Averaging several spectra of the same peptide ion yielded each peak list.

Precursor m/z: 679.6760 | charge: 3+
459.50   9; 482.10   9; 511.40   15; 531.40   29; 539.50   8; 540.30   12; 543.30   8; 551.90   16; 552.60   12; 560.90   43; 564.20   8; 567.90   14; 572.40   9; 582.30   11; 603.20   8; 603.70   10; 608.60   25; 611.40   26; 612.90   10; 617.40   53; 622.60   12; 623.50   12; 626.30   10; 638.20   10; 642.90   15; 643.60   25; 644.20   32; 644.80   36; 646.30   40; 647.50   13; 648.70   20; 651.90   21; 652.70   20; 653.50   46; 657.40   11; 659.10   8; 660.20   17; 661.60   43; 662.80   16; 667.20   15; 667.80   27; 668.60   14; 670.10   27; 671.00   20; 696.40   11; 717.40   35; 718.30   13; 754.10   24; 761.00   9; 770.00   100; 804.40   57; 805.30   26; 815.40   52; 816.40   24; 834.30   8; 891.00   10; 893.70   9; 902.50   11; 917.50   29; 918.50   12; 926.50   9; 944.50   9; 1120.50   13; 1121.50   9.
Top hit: VPIHDVENSELSADPSLSK, very likely, 90%
Mods: none
Molecular formula: C87H141N23O33
Share of listed intensity explained: 31%
Species: Schizosaccharomyces pombe
Order not shown by the fragments: V1-E10, P15-L17, S18-K19
What each peak is:
  459.50 y9++
  531.40 y5
  560.90 b10++
  617.40 b11++
  646.30 y6
  696.40 b13++
  717.40 y7
  718.30 y7 isotope
  754.10 b14++
  804.40 y8
  805.30 y8 isotope
  902.50 b17++
  917.50 y9
  918.50 y9 isotope
  1120.50 b10
  1121.50 b10 isotope

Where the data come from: Source species: Schizosaccharomyces pombe. Peptides were fragmented with CID. MS2 resolution: low (0.5 m/z tolerance).